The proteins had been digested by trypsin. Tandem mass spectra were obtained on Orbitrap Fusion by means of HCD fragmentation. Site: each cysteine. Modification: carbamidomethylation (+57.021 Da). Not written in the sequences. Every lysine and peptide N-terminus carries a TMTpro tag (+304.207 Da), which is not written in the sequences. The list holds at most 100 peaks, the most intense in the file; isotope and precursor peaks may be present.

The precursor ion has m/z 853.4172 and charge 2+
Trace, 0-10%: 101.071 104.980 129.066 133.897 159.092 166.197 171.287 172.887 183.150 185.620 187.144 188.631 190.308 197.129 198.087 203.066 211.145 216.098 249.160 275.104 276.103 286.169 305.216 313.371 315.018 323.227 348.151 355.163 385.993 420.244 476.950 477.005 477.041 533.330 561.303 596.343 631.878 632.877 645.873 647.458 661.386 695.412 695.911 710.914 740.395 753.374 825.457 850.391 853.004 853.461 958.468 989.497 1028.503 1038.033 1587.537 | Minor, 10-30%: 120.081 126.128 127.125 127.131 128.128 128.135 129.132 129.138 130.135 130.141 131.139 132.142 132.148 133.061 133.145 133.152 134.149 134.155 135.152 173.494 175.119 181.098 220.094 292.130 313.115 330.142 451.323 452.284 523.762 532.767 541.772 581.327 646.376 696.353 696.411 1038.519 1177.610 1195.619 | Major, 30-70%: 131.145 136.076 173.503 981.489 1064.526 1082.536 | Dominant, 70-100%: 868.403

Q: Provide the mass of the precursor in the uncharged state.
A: In daltons, 1704.820, from (m/z − 1.00728) × 2.

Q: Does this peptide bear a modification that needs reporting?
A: None.

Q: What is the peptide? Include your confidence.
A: FEDGDLTLYQSN (0.99)

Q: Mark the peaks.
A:
ion	m/z
b5	868.40
b7-H2O	1064.53
imm. Y	136.08
b7	1082.54
reporter ion	131.15
b6	981.49
reporter ion	132.15
reporter ion	128.13
reporter ion	133.15
reporter ion	130.14
reporter ion	133.15
reporter ion	127.13
reporter ion	129.14
reporter ion	131.14
reporter ion	127.13
internal YQ	292.13
reporter ion	130.14
reporter ion	129.13
reporter ion	134.15
reporter ion	132.14
y3-H2O	330.14
reporter ion	134.16
b3	696.35
b8-H2O	1177.61
b8	1195.62
reporter ion	128.14
reporter ion	126.13
reporter ion	135.15
b1	452.28
b2	581.33
y2	220.09
imm. F	120.08
cleaved tag	305.22
b4	753.37
b5-H2O	850.39
y3	348.15
y2-NH3	203.07
internal QS	216.10
internal QS-H2O	198.09
imm. Q	101.07

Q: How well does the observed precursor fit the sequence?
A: m/z calculated: 853.4156. Resulting error: +1.8 ppm.

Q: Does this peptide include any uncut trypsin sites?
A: None were missed.

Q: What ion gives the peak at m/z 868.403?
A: That peak, m/z 868.403, is b5: the first 5 residues (FEDGD), charge 1+.

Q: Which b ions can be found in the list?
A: b1, b2, b3, b4, b5, b6, b7 and b8.